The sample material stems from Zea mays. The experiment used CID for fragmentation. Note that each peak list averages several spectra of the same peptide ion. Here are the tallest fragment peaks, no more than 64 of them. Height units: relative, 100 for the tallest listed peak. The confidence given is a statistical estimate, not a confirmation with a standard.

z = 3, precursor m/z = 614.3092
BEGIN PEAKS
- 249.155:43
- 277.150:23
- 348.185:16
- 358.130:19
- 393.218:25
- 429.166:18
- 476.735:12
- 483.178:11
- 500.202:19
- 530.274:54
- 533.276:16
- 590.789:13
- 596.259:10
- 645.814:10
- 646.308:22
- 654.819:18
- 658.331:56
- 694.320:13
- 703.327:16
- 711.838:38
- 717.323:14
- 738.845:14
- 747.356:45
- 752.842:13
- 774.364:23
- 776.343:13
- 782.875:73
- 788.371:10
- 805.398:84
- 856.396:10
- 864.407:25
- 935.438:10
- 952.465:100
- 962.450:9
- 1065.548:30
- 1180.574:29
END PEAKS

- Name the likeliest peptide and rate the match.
  LYAANQDIFFQHFAR (0.99)

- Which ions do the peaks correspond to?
  952.465: y7+
805.398: y6+
782.875: y13++
658.331: y5+
530.274: y4+
747.356: y12++
249.155: a2+
711.838: y11++
1065.548: y8+
1180.574: y9+
393.218: y3+
864.407: y14++
277.150: b2+
774.364: y13-NH3++
646.308: y10-NH3++
358.130: internal NQD
654.819: y10++
429.166: internal ANQD
348.185: b3+
703.327: y11-NH3++
738.845: y12-NH3++
776.343: b7+
590.789: y9++
476.735: y7++
935.438: y7-NH3+
645.814: y10-H2O++
788.371: y6-NH3+